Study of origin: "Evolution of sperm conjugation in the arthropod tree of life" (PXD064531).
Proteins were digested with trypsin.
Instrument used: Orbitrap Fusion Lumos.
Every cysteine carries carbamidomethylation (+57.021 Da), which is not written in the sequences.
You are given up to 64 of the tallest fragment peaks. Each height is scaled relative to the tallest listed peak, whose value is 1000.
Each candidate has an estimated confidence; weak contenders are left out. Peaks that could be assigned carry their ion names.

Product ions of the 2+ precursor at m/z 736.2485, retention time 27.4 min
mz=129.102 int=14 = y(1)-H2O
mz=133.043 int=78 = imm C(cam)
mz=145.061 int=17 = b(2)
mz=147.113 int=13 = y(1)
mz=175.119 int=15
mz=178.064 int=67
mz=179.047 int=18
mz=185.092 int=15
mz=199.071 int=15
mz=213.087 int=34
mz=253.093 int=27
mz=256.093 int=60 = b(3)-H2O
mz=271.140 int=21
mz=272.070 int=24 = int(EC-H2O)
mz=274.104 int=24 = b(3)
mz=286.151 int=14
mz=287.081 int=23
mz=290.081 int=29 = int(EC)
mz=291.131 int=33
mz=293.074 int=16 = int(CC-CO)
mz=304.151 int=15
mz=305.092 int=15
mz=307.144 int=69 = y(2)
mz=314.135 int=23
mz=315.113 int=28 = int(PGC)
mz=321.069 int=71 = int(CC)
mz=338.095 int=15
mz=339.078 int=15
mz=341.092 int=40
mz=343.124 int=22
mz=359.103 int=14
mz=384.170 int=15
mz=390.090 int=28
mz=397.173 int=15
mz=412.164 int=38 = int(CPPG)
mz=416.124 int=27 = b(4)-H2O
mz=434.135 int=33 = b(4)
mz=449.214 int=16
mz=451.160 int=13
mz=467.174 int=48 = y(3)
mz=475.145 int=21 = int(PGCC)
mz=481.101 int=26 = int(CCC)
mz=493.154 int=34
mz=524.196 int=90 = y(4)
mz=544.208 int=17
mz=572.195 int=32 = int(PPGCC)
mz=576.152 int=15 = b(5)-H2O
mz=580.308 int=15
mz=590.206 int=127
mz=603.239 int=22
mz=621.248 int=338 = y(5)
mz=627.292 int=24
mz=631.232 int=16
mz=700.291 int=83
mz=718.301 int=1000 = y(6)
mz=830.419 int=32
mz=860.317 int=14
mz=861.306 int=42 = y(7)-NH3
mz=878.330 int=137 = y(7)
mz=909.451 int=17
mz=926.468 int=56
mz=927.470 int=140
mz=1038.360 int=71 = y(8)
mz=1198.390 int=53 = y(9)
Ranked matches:
1. GSECCCPPGCCK (prob. 99%)
Modified residues: only the fixed ones
Matched intensity: 68%
Protein: Uncharacterized protein (g.19935, A0A1B6EQ90)
Protein positions: 63-74